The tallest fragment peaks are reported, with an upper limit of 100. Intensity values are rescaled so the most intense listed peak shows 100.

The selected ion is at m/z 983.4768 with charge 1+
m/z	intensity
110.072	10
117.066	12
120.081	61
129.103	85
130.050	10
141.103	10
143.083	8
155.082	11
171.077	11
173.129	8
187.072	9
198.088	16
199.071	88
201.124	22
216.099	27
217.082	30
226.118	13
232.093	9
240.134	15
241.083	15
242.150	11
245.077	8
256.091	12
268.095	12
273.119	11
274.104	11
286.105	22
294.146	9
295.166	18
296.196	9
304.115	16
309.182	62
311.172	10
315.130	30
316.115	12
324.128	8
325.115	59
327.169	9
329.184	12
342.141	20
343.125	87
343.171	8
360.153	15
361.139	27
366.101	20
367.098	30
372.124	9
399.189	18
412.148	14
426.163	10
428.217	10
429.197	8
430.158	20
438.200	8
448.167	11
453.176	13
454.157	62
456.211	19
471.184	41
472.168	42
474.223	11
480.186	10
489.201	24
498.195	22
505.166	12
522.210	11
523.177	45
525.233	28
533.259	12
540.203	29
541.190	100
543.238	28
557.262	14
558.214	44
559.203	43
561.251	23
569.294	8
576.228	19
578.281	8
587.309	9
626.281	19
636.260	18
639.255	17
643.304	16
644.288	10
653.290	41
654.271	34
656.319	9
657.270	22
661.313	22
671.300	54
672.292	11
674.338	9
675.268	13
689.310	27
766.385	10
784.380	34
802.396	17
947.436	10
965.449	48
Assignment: QSGSESLLY [0.90]
Modifications: none
Theoretical neutral mass: 982.4607 Da
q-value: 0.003
Order not fixed by the main ion series: Q1-S2
Fragment ions: 343.125 b4-17 | 671.300 b7-18 | 558.214 b6-18 | 559.203 b6-17 | 472.168 b5-17 | 471.184 b5-18 | 784.380 b8-18 | 689.310 b7 | 361.139 internal SGSE | 216.099 b2 | 489.201 b5 | 286.105 internal SES-18 | 661.313 a7 | 342.141 b4-18 | 576.228 b6 | 295.166 y2 | 802.396 b8 | 304.115 internal SES | 360.153 b4 | 256.091 internal GSE-18 | 273.119 b3 | 672.292 b7-17 | 274.104 internal GSE | 232.093 internal SGS

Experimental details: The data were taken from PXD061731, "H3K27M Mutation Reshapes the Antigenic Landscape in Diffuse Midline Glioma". Species sampled: Homo sapiens. Recorded for this sample: strain: BT245; material: cells; genotype: H3K27M mutant (parental); health: diffuse midline glioma, H3K27-altered; treatment: untreated; medium: tumour stem medium; extract: HLA class I immunoprecipitation (W6/32). Protease digestion: not performed. The instrument in this experiment was Orbitrap Exploris 480; ions were fragmented by HCD.